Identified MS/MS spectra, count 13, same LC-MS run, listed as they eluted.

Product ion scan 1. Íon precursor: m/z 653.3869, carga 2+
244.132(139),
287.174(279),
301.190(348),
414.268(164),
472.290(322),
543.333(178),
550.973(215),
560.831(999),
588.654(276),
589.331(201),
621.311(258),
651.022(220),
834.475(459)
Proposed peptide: GKTGKAVSYLGPK (99%)
Error: +10.7 ppm
Protein's organism: Camelus dromedarius
Neutral mass: 1304.759 Da
Order not shown by the fragments: G1-K2, G4-K5, V7-Y9, G11-K13
What each peak is: 287.174 [b3+], 301.190 [y3+], 414.268 [y4+], 472.290 [b5+], 543.333 [b6+], 560.831 [y11++], 834.475 [y8+]

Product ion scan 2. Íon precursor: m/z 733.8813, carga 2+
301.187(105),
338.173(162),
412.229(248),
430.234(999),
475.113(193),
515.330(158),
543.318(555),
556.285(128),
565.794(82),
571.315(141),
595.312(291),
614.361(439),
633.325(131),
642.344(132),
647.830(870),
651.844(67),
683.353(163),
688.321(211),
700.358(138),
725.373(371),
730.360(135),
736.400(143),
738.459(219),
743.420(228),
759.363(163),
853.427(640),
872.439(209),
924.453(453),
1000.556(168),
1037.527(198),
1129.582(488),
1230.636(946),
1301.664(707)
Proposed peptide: TAKELAEEKETAF (99%)
Error: +12.3 ppm
Protein's organism: Camelus dromedarius
Neutral mass: 1465.748 Da
Order not shown by the fragments: none
What each peak is: 301.187 [b3+], 338.173 [y3+], 412.229 [b4-H2O+], 430.234 [b4+], 515.330 [a5+], 543.318 [b5+], 556.285 [b10-H2O++], 595.312 [y5+], 614.361 [b6+], 642.344 [b12-H2O++], 647.830 [y11++], 683.353 [y12++], 725.373 [precursor-NH3++], 872.439 [b8+], 924.453 [y8+], 1000.556 [b9+], 1037.527 [y9+], 1129.582 [b10+], 1230.636 [b11+], 1301.664 [b12+]

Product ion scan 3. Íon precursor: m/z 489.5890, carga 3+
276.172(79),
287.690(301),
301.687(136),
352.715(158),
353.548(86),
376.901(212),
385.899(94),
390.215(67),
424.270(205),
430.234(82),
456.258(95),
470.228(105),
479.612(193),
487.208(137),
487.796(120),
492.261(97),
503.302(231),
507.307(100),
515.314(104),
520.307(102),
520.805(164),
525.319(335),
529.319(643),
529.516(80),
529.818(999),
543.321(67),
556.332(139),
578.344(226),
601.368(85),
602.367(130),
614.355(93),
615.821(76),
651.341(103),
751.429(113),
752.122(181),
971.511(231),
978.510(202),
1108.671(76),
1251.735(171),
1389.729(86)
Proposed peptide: TAKELAEEKETAF (90%)
Error: +10.3 ppm
Protein's organism: Camelus dromedarius
Neutral mass: 1465.745 Da
Order not shown by the fragments: T1-E4, E7-T11
What each peak is: 430.234 [b4+], 492.261 [b9-NH3++], 543.321 [b5+], 614.355 [b6+], 615.821 [b11++], 651.341 [b12++]

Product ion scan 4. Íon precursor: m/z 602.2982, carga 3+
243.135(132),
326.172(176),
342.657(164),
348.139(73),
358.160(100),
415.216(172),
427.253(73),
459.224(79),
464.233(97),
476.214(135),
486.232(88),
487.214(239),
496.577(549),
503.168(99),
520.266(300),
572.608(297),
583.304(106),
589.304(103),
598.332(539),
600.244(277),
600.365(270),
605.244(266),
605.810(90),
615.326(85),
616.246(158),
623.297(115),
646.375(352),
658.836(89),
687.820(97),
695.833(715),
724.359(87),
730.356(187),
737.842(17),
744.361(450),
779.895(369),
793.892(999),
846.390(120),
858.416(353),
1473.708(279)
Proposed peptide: IEDEEKLKEM[Oxidation]EPVEA (99%)
Error: +15.5 ppm
Protein's organism: Camelus dromedarius
Neutral mass: 1803.873 Da
Order not shown by the fragments: L7-E11, P12-V13
What each peak is: 243.135 [b2+], 326.172 [internal-EPV], 358.160 [b3+], 415.216 [y4+], 487.214 [b4+], 503.168 [internal-EDEE], 616.246 [b5+], 695.833 [b11++], 724.359 [y12++], 744.361 [b6+], 793.892 [b13++], 846.390 [y14++], 858.416 [b14++]

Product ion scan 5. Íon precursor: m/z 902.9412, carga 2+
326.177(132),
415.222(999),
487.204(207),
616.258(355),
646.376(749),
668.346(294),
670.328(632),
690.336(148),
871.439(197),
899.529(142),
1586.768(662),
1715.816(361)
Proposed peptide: IEDEEKLKEM[Oxidation]EPVEA (90%)
Error: +12.8 ppm
Protein's organism: Camelus dromedarius
Neutral mass: 1803.868 Da
Order not shown by the fragments: I1-E4, K6-E11, P12-V13
What each peak is: 326.177 [internal-EPV], 415.222 [y4+], 487.204 [b4+], 616.258 [b5+], 1586.768 [b13+], 1715.816 [b14+]

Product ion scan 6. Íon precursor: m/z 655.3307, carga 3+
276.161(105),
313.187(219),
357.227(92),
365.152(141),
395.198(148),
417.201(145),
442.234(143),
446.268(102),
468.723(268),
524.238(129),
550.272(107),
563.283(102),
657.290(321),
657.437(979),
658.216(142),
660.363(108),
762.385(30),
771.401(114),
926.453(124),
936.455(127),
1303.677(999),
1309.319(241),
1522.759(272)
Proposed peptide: IAQESEIEKPIDSETKM[Oxidation] (90%)
Error: +12.6 ppm
Protein's organism: Camelus dromedarius
Neutral mass: 1962.970 Da
Order not shown by the fragments: I1-Q3, S5-I7, E8-K9, I11-S13, T15-M17
What each peak is: 313.187 [b3+], 395.198 [y3+], 442.234 [b4+], 468.723 [y8++], 524.238 [y4+], 563.283 [b10++], 771.401 [b7+], 936.455 [y8+], 1522.759 [y13+]

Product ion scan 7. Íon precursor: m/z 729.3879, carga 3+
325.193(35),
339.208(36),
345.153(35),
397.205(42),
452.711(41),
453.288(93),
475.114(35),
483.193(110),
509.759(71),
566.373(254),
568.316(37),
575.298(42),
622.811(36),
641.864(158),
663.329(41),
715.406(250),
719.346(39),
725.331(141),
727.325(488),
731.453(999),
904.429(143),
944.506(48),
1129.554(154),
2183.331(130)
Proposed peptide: LKM[Oxidation]ADSGGQPQLTQPGKLTEA (90%)
Error: +16.9 ppm
Protein's organism: Camelus dromedarius
Neutral mass: 2185.142 Da
Order not shown by the fragments: L1-D5, S6-G7, G8-Q9, P10-Q11, T13-Q14, P15-A21
What each peak is: 339.208 [internal-PQL], 452.711 [b9++], 568.316 [internal-PQLTQ], 575.298 [b5+], 641.864 [y12++], 663.329 [b13-H2O++], 715.406 [y7+], 719.346 [b7+], 904.429 [b9+], 944.506 [y9+], 1129.554 [b11+]

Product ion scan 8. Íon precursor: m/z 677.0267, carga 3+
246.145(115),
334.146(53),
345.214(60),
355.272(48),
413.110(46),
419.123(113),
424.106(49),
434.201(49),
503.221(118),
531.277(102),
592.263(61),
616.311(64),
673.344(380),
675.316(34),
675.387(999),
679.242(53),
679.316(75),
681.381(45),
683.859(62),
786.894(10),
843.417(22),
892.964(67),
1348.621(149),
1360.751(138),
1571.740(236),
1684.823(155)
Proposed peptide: RM[Oxidation]VQSKQDIENPEIVVQ (90%)
Error: +13.4 ppm
Protein's organism: Camelus dromedarius
Neutral mass: 2028.058 Da
Order not shown by the fragments: R1-Q4, S5-E10, P12-E13, V16-Q17
What each peak is: 246.145 [y2+], 345.214 [y3+], 531.277 [b4+], 616.311 [b10++], 673.344 [b11++], 1571.740 [b13+], 1684.823 [b14+]

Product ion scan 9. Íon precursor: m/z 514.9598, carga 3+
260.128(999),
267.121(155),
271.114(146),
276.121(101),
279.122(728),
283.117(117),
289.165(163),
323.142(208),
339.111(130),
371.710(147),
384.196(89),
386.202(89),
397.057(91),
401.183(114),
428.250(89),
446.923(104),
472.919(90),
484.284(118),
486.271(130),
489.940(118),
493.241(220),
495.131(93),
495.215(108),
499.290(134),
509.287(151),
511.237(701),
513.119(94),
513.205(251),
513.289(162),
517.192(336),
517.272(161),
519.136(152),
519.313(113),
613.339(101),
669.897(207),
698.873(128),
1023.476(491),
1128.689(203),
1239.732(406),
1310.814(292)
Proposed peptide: [Acetyl]-ASKGLKDLKQQVEG (90%)
Error: +10.5 ppm
Protein's organism: Camelus dromedarius
Neutral mass: 1541.858 Da
Order not shown by the fragments: A1-G4, K6-D7, K9-Q11, E13-G14
What each peak is: 371.710 [b7++], 386.202 [b4+], 428.250 [b8++], 499.290 [b5+], 509.287 [precursor-NH3+++], 669.897 [b12++], 1239.732 [b11+]

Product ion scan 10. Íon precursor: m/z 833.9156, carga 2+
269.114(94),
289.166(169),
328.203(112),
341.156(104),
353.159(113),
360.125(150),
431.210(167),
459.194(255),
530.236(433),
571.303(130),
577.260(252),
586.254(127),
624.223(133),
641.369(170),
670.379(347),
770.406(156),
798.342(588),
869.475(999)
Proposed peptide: AQKLAEEVPM[Oxidation]DVASY (90%)
Error: +14.8 ppm
Neutral mass: 1665.817 Da
Order not shown by the fragments: A1-K3, L4-E6, P9-A13, S14-Y15
What each peak is: 269.114 [y2+], 328.203 [b3+], 360.125 [internal-PM[Oxidation]D], 459.194 [internal-VPM[Oxidation]D], 530.236 [internal-PM[Oxidation]DVA], 641.369 [b6+], 770.406 [b7+], 798.342 [y7+], 869.475 [b8+]

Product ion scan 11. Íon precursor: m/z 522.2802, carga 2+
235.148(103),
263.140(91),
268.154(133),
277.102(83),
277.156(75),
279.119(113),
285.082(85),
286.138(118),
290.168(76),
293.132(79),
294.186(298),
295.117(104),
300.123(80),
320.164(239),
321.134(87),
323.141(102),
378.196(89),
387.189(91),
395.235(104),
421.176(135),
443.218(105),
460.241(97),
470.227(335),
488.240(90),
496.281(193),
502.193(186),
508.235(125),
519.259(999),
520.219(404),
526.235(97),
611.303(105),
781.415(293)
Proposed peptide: YVGLDTTKF (98%)
Error: +11.8 ppm
Protein's organism: Camelus dromedarius
Neutral mass: 1042.546 Da
Order not shown by the fragments: Y1-V2, K8-F9
What each peak is: 235.148 [a2+], 263.140 [b2+], 277.156 [y2-NH3+], 286.138 [internal-GLD], 294.186 [y2+], 320.164 [b3+], 378.196 [y3-NH3+], 387.189 [internal-GLDT], 395.235 [y3+], 496.281 [y4+], 611.303 [y5+], 781.415 [y7+]

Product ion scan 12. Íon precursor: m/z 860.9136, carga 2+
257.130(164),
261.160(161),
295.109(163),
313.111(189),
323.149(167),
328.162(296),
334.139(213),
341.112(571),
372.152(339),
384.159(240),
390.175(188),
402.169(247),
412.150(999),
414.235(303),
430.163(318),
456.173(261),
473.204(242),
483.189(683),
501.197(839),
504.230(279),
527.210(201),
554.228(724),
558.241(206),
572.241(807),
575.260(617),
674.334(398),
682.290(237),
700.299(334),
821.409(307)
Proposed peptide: EDGGAAAQSLFVANHAY (99%)
Error: +15.9 ppm
Protein's organism: Camelus dromedarius
Neutral mass: 1719.813 Da
Order not shown by the fragments: E1-A5, S9-L10, H15-Y17
What each peak is: 257.130 [internal-GGAA], 261.160 [internal-LF], 323.149 [internal-ANH], 341.112 [b4-H2O+], 390.175 [y3+], 402.169 [a5+], 412.150 [b5-H2O+], 430.163 [b5+], 473.204 [a6+], 483.189 [b6-H2O+], 501.197 [b6+], 504.230 [y4+], 554.228 [b7-H2O+], 558.241 [y5-NH3+], 572.241 [b7+], 575.260 [y5+], 674.334 [y6+], 682.290 [b8-H2O+], 700.299 [b8+], 821.409 [y7+]

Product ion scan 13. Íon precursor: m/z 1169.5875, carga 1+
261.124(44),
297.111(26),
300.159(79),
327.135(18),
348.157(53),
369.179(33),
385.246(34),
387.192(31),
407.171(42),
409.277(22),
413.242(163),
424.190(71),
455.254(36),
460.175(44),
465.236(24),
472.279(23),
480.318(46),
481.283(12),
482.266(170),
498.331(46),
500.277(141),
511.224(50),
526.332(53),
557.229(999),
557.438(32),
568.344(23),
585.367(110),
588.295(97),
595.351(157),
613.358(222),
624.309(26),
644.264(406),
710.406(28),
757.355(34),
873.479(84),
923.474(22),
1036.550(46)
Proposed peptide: LGELLSPYYD (98%)
Error: +12.8 ppm
Protein's organism: Camelus dromedarius
Neutral mass: 1168.580 Da
Order not shown by the fragments: L1-E3
What each peak is: 261.124 [internal-PY], 297.111 [y2+], 300.159 [b3+], 327.135 [internal-YY], 348.157 [internal-SPY], 385.246 [a4+], 413.242 [b4+], 424.190 [internal-PYY], 460.175 [y3+], 498.331 [a5+], 511.224 [internal-SPYY], 526.332 [b5+], 557.229 [y4+], 585.367 [a6+], 595.351 [b6-H2O+], 613.358 [b6+], 644.264 [y5+], 710.406 [b7+], 757.355 [y6+], 873.479 [b8+], 1036.550 [b9+]

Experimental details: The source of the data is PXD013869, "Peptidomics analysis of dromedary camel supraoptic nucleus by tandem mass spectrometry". Origin (species): Camelus dromedarius. Seasonal peptidomics of the dromedary camel supraoptic nucleus, part of a study linking hypothalamo-neurohypophyseal system adaptation to summer dehydration. Tissue extracts from summer (n=3) and winter (n=4) animals were pooled by season, fractionated by HPLC, and peptide-containing fractions were characterized by LC-MS/MS for qualitative comparison. The peptides were analyzed without enzymatic digestion. The measurements were made on impact HD.